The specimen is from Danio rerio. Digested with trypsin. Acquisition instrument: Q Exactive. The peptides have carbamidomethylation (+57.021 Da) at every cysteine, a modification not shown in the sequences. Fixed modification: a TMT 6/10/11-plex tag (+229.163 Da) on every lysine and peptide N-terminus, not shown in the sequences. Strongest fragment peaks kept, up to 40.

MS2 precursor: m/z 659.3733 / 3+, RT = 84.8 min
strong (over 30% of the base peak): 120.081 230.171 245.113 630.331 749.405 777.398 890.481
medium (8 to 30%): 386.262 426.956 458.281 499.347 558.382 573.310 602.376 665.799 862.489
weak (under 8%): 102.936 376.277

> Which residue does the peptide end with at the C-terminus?
E (glutamate).

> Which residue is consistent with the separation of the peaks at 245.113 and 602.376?
The step is 357.263; lysine (K) with a TMT 6/10/11-plex tag has residue mass 357.258 and matches it.

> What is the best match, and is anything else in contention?
DLDGFLVGGASLKPE (99%)

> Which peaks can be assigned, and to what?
{"y2": 245.113, "y3": 602.376, "b2": 458.281, "b3": 573.310, "b4": 630.331, "b5": 777.398, "b6": 890.481, "a5": 749.405, "a6": 862.489, "internal SLK": 558.382, "immonium F": 120.081, "cleaved tag": 230.171}

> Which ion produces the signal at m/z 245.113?
The m/z 245.113 peak is y2, meaning the last 2 residues (PE), charge 1+.

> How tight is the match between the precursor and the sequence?
The calculated m/z is 659.3750, so the error is -2.6 ppm.